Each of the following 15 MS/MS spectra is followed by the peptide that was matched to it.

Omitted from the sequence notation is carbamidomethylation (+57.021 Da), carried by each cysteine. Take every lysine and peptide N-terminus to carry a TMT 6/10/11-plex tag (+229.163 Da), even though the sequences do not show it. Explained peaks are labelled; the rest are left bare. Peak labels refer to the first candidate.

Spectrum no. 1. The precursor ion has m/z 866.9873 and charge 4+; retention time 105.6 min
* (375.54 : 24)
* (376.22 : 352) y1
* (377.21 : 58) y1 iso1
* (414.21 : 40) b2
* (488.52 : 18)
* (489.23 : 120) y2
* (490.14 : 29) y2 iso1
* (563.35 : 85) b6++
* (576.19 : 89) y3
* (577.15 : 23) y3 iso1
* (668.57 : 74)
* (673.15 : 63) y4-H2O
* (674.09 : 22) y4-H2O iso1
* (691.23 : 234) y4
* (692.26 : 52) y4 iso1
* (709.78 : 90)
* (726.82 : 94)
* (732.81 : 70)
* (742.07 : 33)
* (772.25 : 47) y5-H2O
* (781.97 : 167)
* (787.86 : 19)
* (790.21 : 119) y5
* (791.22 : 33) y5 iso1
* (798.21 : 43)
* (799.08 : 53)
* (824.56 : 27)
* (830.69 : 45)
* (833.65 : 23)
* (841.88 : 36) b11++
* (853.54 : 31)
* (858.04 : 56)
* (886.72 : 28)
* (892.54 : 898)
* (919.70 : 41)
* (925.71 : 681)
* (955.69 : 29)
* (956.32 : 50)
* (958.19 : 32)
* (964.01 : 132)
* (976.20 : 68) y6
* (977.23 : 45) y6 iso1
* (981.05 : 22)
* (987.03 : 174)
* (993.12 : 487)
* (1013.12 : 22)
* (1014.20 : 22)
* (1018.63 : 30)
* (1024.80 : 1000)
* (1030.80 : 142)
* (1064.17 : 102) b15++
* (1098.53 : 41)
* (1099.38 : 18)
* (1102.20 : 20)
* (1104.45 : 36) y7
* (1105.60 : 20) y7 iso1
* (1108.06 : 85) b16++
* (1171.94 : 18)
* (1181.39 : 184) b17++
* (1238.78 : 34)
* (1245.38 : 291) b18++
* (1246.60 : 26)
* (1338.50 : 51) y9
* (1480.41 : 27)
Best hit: AIPQEKPIFLSVEDTSFQWVDSLK (secure)

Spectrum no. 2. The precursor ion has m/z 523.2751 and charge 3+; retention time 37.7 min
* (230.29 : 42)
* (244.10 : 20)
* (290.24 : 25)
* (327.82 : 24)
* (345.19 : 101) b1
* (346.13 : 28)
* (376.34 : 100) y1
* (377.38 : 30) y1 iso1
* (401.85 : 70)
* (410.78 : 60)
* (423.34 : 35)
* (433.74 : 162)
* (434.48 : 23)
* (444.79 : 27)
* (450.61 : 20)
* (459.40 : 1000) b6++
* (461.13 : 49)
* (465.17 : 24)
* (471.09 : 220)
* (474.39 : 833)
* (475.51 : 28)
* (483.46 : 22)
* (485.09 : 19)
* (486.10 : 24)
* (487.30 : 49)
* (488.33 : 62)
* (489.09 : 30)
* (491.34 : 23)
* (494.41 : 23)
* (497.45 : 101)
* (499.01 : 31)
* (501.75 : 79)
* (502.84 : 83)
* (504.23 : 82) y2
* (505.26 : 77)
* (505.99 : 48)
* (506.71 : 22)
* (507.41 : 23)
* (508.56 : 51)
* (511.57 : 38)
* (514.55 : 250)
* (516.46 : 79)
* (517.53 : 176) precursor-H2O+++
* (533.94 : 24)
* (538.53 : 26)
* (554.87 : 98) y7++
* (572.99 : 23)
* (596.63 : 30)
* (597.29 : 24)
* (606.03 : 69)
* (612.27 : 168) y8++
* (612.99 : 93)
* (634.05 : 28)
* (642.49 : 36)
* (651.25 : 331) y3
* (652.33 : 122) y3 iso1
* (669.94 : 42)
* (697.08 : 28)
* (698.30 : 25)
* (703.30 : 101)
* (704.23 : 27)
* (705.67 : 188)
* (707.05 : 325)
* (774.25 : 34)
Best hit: DDRGEDFQK (secure)

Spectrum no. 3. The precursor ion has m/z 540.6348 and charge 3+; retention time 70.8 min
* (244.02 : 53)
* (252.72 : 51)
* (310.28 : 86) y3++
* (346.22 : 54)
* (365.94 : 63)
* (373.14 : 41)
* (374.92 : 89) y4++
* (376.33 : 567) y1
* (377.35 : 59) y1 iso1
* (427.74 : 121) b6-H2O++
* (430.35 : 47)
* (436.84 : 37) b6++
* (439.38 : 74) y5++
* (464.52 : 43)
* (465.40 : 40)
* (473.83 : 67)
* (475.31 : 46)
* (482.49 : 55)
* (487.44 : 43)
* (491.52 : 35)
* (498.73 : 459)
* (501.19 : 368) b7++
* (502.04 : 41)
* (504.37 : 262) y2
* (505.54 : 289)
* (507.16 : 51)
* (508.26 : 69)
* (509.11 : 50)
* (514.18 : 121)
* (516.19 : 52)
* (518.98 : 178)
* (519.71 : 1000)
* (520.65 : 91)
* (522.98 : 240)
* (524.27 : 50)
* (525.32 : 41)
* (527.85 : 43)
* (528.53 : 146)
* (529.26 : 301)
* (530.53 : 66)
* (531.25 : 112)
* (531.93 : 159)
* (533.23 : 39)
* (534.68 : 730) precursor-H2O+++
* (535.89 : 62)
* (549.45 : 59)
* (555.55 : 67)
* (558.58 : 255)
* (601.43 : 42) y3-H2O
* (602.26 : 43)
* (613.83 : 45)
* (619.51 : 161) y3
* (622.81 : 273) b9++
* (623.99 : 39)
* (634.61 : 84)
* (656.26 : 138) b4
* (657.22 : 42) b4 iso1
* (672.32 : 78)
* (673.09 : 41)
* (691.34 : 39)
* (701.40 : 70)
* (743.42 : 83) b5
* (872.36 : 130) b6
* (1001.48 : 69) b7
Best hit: IAELSEEDQK (secure)

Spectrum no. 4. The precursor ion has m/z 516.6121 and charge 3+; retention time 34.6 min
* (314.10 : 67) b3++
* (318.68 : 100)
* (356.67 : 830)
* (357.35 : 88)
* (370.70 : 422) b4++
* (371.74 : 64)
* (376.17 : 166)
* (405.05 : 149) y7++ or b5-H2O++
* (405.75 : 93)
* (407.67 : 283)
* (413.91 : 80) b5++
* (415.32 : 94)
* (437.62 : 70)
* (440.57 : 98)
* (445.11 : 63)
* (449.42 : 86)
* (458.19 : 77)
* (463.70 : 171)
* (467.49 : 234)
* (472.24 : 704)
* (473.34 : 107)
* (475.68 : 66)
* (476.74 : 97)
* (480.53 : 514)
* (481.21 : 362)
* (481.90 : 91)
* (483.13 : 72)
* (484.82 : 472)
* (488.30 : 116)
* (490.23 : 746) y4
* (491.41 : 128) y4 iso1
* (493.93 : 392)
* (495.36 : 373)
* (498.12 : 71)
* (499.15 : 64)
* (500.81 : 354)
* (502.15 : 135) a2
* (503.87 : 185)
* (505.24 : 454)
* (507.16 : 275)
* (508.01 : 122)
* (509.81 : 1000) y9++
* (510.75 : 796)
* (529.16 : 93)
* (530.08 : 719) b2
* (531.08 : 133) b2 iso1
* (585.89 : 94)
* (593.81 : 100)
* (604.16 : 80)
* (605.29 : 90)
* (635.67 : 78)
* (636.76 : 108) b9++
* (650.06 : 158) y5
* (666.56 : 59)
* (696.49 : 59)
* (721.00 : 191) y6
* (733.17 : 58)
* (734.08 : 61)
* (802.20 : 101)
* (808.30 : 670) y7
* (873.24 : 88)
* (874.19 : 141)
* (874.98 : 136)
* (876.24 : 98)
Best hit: YHPLSACLTTR (probable)

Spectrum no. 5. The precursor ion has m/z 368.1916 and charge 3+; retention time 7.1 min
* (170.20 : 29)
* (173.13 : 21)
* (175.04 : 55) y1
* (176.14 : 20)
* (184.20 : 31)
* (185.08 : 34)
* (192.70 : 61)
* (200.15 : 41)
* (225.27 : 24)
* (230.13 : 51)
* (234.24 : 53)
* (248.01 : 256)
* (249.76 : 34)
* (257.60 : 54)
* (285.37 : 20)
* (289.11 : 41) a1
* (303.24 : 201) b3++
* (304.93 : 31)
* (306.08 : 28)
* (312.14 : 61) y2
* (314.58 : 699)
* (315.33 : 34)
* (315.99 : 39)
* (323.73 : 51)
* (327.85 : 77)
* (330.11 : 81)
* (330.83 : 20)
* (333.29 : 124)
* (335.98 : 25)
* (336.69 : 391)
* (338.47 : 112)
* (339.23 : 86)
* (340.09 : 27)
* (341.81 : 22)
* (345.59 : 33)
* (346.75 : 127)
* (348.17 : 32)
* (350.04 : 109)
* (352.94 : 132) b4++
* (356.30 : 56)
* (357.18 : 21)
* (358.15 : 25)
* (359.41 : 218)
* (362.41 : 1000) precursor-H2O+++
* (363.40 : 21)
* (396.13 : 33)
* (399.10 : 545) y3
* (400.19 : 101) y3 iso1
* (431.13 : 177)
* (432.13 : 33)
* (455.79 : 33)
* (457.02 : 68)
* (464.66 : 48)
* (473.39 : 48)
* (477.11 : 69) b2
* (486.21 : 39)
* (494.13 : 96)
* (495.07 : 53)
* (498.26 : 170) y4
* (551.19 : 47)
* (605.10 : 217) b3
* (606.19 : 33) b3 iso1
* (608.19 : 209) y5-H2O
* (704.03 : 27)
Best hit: SCQVSHR (probable)

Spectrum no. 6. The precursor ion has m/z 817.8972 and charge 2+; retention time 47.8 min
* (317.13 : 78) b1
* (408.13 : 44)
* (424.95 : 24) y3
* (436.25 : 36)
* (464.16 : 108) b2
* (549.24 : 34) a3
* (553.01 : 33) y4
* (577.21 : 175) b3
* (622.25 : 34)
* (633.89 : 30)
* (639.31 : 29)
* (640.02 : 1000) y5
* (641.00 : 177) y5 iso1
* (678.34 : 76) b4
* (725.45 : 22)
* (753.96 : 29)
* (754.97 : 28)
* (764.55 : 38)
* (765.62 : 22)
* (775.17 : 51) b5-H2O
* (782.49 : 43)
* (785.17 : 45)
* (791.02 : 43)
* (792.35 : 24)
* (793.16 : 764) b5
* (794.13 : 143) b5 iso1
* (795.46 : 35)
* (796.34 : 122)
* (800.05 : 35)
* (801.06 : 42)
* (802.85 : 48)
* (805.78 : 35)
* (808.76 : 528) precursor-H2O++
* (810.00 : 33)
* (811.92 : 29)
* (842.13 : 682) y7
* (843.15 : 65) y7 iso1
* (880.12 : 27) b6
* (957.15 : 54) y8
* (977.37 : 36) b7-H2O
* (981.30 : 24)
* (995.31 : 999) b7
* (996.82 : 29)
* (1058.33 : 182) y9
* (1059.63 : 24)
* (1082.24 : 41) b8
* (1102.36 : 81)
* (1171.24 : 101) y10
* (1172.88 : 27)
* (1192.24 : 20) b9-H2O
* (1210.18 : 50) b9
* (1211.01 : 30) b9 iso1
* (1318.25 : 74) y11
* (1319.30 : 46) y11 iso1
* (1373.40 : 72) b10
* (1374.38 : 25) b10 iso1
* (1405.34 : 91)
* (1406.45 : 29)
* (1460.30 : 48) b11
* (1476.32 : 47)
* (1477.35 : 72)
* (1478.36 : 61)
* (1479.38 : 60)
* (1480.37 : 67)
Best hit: SFLTDSDSQYSR (secure)

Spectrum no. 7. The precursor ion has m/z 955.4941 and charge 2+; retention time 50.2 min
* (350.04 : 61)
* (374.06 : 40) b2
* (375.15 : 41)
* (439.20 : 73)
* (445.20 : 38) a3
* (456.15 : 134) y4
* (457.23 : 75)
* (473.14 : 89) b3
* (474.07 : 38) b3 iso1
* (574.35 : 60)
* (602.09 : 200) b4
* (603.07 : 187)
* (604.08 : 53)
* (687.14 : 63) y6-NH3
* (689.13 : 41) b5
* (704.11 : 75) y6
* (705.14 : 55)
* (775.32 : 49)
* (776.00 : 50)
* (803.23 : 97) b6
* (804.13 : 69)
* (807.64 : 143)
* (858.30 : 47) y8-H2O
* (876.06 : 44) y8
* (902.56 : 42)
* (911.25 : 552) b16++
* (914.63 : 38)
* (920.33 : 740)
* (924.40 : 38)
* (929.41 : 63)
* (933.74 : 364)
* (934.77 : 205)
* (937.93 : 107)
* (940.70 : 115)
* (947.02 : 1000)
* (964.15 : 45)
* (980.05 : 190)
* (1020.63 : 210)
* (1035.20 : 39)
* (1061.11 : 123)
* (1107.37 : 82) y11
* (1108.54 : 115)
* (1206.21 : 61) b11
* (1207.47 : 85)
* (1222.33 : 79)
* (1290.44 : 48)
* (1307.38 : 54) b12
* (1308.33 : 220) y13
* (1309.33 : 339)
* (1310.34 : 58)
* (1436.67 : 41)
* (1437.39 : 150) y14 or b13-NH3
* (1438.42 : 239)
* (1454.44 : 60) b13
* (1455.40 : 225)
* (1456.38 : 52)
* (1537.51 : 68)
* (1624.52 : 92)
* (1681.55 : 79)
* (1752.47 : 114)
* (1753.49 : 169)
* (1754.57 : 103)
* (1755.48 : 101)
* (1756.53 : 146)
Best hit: GSVESNGSSTATFPLRA (secure)

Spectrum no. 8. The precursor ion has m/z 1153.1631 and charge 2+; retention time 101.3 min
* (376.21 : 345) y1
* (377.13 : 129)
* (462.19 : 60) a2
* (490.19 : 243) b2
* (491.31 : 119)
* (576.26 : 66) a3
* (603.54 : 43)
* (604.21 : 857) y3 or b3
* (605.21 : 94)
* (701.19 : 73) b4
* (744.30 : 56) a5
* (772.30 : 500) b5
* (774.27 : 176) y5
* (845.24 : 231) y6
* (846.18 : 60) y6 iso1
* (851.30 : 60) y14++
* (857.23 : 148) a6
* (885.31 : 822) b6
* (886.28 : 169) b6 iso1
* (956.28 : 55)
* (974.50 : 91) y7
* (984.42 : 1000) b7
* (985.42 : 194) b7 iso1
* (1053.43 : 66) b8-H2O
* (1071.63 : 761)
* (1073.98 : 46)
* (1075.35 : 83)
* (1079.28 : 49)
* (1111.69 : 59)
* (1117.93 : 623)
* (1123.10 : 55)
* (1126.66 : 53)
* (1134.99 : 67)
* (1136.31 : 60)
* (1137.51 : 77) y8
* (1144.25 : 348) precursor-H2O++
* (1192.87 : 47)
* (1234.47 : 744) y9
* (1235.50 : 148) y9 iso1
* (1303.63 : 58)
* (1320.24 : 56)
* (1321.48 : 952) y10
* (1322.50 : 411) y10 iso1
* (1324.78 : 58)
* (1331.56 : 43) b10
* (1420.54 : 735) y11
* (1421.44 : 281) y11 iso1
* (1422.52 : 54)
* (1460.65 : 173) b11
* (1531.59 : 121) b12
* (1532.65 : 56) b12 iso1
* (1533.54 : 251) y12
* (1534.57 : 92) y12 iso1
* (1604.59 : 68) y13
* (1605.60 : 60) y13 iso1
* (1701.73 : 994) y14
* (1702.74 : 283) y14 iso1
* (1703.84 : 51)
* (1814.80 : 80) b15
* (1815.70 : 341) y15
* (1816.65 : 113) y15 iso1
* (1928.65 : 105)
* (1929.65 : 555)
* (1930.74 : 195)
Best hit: FINPAIVSPYEAGILDK (secure)

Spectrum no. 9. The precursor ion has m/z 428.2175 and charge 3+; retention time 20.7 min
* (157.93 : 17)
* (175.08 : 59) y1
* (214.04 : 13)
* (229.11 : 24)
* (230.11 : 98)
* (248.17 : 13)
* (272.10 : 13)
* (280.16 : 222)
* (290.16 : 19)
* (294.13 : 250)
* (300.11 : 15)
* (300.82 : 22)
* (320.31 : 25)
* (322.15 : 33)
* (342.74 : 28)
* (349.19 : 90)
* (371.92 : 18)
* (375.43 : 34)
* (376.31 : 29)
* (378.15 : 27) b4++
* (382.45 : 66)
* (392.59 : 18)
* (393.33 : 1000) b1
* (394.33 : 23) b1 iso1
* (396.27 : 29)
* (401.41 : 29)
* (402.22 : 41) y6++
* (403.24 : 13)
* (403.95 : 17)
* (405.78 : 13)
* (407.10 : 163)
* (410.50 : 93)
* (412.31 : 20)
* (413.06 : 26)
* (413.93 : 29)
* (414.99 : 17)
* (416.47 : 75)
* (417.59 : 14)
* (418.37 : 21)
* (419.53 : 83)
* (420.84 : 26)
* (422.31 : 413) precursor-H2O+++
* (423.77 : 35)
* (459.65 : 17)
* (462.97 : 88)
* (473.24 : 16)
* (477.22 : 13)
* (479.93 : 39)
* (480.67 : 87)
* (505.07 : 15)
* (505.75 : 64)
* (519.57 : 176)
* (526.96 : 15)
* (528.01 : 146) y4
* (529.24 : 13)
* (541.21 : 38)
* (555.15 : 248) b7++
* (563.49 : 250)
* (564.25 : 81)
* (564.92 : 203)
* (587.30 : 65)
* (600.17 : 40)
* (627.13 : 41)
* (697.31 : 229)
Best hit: YSFQTHDR (secure)

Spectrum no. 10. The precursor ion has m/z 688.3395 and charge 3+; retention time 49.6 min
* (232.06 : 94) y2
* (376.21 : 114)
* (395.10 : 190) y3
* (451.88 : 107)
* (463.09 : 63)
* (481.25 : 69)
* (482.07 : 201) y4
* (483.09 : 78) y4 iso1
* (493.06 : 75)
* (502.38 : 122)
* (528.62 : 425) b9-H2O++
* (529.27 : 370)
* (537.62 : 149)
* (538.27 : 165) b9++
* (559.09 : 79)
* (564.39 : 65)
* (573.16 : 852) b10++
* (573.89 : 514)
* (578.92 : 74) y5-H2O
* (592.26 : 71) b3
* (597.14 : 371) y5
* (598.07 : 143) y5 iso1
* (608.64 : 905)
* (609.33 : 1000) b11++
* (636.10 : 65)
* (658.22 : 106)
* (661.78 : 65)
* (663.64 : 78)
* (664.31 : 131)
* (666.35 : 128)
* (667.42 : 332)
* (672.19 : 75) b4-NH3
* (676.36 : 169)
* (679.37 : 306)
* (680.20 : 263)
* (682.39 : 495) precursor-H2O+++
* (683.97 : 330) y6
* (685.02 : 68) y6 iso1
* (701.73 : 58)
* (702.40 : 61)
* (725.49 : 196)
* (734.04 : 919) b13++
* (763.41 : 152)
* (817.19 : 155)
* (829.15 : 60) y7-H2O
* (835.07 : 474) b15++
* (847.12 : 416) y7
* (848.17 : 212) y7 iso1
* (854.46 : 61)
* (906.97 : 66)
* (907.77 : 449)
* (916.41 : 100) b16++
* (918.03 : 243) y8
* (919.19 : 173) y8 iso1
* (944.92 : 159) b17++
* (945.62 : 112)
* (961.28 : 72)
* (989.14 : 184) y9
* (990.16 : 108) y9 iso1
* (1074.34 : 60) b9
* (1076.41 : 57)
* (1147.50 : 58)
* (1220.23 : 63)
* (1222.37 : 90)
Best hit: YAQPAAATAAAYSDSYGR (secure)

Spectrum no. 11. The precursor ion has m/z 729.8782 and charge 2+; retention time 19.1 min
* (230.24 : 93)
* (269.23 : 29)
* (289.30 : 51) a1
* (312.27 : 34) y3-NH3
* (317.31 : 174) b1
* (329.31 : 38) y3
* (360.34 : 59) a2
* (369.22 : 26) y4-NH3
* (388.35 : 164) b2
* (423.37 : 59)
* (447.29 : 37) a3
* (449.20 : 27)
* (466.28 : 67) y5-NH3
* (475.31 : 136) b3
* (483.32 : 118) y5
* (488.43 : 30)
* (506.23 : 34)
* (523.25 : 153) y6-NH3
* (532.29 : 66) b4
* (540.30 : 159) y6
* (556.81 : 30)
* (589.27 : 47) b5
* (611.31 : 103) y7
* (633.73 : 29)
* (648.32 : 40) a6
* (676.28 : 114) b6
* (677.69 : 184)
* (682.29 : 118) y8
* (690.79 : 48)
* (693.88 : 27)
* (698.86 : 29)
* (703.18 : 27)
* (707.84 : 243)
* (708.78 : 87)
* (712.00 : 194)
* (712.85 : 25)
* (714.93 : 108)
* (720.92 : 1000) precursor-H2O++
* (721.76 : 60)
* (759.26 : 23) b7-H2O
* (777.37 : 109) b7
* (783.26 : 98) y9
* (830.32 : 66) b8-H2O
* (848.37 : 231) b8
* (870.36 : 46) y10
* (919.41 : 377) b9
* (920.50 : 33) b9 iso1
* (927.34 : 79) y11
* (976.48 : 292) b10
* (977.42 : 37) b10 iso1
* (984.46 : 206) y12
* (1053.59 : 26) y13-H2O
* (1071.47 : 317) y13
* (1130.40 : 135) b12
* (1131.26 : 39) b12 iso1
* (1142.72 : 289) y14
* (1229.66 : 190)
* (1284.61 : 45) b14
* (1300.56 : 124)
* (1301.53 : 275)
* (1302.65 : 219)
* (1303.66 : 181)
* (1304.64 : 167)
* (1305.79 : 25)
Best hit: SASGGSTAAGPGPGR (secure)

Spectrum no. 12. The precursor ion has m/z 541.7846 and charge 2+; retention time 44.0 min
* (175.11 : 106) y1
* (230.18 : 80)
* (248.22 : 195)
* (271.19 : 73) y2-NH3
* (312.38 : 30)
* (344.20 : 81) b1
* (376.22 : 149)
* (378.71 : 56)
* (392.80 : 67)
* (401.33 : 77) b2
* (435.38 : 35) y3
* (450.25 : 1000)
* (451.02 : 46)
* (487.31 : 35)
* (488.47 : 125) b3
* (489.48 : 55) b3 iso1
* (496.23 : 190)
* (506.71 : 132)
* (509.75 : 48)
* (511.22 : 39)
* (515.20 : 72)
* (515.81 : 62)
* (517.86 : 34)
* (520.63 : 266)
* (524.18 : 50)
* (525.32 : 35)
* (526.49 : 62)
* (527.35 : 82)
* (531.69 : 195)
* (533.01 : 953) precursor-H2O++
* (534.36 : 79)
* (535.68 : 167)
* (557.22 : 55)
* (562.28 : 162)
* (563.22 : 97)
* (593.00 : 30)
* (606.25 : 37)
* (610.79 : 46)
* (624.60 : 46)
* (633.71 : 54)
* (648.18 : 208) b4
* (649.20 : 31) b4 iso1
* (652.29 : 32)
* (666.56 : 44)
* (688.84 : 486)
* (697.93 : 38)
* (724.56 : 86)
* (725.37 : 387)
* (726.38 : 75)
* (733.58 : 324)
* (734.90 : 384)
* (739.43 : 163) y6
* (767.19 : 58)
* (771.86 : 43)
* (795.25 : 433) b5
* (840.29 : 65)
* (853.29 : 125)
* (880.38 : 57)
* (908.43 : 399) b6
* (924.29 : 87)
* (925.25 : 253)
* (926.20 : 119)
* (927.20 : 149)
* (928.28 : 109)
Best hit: NGSCFLR (probable)

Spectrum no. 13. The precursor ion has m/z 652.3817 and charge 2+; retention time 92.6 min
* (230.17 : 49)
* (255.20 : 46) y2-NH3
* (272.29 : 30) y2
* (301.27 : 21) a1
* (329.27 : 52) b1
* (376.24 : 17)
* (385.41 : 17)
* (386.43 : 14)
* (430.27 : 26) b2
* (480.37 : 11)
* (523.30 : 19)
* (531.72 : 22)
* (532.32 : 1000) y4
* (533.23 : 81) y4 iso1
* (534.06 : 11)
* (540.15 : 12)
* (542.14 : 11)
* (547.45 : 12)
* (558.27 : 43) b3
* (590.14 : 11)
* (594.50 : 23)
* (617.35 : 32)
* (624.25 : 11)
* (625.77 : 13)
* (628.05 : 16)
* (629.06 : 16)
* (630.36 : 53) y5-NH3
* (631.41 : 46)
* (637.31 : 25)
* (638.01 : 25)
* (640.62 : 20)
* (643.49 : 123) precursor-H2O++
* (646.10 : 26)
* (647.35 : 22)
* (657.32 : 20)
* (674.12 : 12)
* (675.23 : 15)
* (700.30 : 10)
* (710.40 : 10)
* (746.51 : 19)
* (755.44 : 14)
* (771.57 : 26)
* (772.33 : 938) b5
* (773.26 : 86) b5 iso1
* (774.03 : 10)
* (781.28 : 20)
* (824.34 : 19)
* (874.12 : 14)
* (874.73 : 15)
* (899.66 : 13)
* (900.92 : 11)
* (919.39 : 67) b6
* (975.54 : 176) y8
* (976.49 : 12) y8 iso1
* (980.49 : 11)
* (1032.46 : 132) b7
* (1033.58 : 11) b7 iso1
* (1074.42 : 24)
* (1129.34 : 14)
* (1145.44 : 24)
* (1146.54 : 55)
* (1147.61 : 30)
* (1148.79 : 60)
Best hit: VTQVDFLPR (secure)

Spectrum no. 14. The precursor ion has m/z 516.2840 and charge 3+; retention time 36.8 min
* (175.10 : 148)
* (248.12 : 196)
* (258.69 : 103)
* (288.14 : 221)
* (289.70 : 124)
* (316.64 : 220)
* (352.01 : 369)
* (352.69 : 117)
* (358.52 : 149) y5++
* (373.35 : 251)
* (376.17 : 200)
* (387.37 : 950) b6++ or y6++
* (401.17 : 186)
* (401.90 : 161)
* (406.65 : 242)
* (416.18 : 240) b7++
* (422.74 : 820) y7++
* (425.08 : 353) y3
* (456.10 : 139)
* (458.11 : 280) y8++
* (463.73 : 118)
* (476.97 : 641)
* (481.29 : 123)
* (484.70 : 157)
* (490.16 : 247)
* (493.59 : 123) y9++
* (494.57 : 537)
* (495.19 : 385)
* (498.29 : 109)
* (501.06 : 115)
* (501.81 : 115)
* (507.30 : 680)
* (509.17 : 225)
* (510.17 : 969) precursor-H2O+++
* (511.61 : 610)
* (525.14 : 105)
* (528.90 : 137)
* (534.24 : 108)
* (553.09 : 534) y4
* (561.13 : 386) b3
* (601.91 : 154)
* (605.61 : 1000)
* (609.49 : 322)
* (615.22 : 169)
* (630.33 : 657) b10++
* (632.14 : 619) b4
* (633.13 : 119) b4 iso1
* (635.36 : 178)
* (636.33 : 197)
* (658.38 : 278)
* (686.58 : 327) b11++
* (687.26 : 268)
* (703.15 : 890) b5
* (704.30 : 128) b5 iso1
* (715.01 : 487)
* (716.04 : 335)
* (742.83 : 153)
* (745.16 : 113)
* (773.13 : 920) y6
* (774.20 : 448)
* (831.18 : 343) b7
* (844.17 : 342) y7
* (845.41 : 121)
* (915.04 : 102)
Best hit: SMIAAAGYQHIR (secure)

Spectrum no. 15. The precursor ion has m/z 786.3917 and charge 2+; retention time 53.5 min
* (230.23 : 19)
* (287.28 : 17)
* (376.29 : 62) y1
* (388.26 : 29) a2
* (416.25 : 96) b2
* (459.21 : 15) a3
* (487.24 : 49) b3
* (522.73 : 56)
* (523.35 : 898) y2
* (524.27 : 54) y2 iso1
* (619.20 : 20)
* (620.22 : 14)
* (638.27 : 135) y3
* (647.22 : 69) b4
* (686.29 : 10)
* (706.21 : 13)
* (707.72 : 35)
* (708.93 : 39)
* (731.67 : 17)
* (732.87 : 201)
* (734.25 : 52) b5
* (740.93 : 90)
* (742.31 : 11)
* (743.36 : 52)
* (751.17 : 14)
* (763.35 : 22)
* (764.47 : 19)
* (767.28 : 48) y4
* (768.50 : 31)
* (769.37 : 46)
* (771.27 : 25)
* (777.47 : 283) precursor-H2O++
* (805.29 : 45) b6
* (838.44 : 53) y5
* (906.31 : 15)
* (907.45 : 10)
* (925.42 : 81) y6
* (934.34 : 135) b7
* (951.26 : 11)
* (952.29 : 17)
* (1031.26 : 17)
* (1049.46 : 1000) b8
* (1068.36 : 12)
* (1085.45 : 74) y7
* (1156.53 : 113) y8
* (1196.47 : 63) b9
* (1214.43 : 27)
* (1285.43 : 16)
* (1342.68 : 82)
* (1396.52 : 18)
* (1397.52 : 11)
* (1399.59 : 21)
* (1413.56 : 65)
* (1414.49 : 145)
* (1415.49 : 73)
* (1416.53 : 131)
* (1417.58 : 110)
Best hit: GEACSAEDFK (secure)

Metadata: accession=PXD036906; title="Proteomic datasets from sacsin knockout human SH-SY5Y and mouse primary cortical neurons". The sample was sourced from Mus musculus. Digestion was done with trypsin. Spectra were acquired by CID fragmentation. The fragment scans are low resolution (about ±0.5 m/z).